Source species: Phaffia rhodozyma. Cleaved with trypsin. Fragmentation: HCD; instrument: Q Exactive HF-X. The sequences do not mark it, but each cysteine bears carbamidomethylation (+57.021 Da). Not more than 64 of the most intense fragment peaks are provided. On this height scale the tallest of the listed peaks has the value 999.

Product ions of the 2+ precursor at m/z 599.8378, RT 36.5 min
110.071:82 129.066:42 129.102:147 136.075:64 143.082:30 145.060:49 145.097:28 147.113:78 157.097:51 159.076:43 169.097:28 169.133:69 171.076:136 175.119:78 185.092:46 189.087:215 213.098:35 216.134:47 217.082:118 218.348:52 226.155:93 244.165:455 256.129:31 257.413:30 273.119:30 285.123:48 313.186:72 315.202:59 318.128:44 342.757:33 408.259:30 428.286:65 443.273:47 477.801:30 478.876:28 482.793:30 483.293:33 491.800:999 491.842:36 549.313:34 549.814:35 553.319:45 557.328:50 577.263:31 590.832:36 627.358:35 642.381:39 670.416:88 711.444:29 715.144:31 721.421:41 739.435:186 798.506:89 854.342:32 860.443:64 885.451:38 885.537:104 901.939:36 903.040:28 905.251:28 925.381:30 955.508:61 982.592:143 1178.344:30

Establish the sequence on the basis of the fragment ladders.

The neutral mass is 1197.661 Da for the 2+ precursor at m/z 599.8378.

y series, reading in from the C-terminus, initial value water plus a proton (19.018):
y1 147.113: +128.095 = K
y2 244.165: +97.052 = P
y3 315.202: +71.037 = A
y4 428.286: +113.084 = L/I
y5 557.328: +129.042 = E
y6 670.416: +113.088 = L/I
y7 798.506: +128.090 = K
y8 885.537: +87.031 = S
y9 982.592: +97.055 = P
Spacing between the final y ion and MH+: 216.08 = a gap that may be D + T, or E + S (this step gives no order)

Reading the b ions from the N-terminus, with a proton (1.007) as the start:
b2 217.082: +216.075 = a gap that may be D + T, or E + S (this step gives no order)
b ion 955.508: +738.426 = a gap, left open
(MH+ - H2O) less the final b ion: 225.15 = a gap that may be K + P (this step gives no order)

These steps get as far as [216.075]PSKLELAPK, leaving the gaps open. L stands for leucine or isoleucine, which have the same mass.

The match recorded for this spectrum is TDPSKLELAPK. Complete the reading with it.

Gap 216.075 -> TD (216.075)
The whole peptide comes to 1197.661 Da, against 1197.661 measured.

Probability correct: 99%
Fragment matches:
129.102: y1-H2O
147.113: y1
157.097: PS-CO internal
169.097: AP internal
185.092: PS internal
189.087: a2
216.134: SK internal
217.082: b2
226.155: y2-H2O
244.165: y2
256.129: b5-H2O^2
313.186: PSK internal
315.202: y3
428.286: y4
443.273: y8^2
482.793: y9-H2O^2
483.293: y9-H2O^2 13C
491.800: y9^2
549.313: y10^2
549.814: y10^2 13C
557.328: y5
590.832: precursor-H2O^2
670.416: y6
798.506: y7
885.537: y8
955.508: b9
982.592: y9